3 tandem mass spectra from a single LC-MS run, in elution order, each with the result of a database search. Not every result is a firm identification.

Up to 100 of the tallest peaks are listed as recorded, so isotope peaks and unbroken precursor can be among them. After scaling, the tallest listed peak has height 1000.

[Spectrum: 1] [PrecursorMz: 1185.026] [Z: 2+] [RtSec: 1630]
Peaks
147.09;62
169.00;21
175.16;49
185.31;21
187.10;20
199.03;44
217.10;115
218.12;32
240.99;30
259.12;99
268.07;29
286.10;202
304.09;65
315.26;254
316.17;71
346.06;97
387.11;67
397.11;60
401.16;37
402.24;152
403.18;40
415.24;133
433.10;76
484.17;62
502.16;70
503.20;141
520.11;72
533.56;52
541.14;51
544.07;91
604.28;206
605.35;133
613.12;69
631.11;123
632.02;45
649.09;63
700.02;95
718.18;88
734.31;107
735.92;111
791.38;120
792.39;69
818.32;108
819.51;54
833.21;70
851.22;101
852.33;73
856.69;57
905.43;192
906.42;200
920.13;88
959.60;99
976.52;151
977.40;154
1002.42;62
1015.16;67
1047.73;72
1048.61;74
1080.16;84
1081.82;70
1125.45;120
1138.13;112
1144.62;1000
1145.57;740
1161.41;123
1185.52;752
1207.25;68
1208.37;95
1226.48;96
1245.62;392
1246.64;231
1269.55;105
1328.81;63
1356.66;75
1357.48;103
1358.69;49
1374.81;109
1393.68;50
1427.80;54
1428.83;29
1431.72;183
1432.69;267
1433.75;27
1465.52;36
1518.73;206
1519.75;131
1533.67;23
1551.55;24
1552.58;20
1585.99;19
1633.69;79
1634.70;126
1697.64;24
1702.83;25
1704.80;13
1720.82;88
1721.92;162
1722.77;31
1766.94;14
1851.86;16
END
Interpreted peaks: none
Leading candidate: none found

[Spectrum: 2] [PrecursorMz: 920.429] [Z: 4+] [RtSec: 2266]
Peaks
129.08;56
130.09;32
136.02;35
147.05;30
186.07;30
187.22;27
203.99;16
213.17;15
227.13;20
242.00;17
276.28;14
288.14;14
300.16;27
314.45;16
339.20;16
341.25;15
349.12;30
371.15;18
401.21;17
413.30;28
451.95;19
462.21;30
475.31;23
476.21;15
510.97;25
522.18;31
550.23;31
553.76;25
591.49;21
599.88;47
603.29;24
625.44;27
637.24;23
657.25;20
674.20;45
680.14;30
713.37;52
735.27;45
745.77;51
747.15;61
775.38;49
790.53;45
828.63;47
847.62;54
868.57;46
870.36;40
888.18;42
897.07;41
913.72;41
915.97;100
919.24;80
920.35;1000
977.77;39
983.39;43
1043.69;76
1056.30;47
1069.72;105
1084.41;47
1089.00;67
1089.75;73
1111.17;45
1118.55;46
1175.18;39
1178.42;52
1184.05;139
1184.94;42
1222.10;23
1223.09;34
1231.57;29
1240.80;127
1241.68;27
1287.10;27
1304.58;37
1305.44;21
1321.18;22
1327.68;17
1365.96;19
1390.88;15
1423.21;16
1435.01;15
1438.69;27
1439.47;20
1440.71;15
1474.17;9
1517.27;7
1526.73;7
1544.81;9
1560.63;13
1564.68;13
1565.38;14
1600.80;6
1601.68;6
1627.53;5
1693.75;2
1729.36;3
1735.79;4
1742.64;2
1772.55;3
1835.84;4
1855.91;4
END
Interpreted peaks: 147.05 [y1], 349.12 [y3], 625.44 [y5], 868.57 [y7], 983.39 [y8], 1069.72 [y17^2], 1184.05 [y19^2], 1240.80 [y20^2], 1304.58 [y21^2], 1435.01 [y23^2], 1564.68 [y26^2], 1043.69 [y26^3], 186.07 [b2], 300.16 [b3], 413.30 [b4], 550.23 [b5], 637.24 [b6], 462.21 [b9^2], 599.88 [b11^2], 1627.53 [b15], 1056.30 [b27^3], 129.08 [y1-18], 1175.18 [y19-18^2], 1231.57 [y20-18^2], 915.97 [parent-18^4], 136.02 [Y immonium]
Leading candidate: ANNLHSGDNFQLNDSEIERQHFKDQDLYSDK as its M+1 isotope [99%]

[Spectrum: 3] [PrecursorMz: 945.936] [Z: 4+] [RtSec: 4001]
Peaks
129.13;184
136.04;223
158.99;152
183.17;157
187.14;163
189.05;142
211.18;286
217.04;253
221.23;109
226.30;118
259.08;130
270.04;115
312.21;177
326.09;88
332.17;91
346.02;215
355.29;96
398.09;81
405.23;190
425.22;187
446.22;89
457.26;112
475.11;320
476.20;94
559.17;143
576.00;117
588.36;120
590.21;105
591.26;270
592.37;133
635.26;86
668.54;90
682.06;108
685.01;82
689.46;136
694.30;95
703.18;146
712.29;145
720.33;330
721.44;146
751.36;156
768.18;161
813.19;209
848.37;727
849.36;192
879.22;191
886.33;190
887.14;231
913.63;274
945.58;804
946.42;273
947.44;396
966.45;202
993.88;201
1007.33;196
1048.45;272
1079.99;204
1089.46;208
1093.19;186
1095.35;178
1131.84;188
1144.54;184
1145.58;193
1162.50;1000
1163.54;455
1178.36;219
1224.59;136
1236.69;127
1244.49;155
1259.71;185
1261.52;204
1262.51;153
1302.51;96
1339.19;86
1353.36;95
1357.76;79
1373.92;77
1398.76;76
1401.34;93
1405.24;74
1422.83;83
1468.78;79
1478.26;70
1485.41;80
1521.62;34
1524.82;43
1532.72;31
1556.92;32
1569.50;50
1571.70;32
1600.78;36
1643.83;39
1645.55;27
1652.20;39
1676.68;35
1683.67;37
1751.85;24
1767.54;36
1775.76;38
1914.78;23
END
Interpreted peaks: 405.23 [y3], 591.26 [y5], 720.33 [y6], 848.37 [y7], 1048.45 [y9], 1162.50 [y10], 1261.52 [y11], 1373.92 [y24^2], 217.04 [b2], 346.02 [b3], 475.11 [b4], 588.36 [b5], 703.18 [b6], 1569.50 [b13], 1089.46 [b19^2], 1259.71 [b22^2], 1643.83 [y29-18^2], 1079.99 [b19-18^2], 189.05 [a2], 136.04 [Y immonium], 476.20 [b4 iso1], 592.37 [y5 iso1], 721.44 [y6 iso1], 849.36 [y7 iso1], 1163.54 [y10 iso1], 1262.51 [y11 iso1]
Leading candidate: SEEELDESNPFYEPKPTSPNNLVNTVQEGETER as its M+2 isotope [75%]; else SEEELDESNPFYEPKPTSPN[+0.9840]NLVNTVQEGETER as its M+1 isotope [10%]; else SEEELDESNPFYEPKPTSPNNLVN[+0.9840]TVQEGETER as its M+1 isotope [5%]
Deamidation and a 13C precursor both add about 1 Da.

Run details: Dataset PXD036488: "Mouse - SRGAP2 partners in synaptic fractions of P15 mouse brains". The specimen is from Mus musculus. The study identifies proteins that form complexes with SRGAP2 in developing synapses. Sample details: strain: Swiss; material: brain synaptic membrane fraction; time: postnatal day 15; extract: co-immunoprecipitation, on-bead tryptic digest. Cleavage enzyme: trypsin. Mass spectrometer: Orbitrap Fusion. Fragmentation method: HCD. Low-resolution MS/MS; allow 0.5 m/z on fragment masses.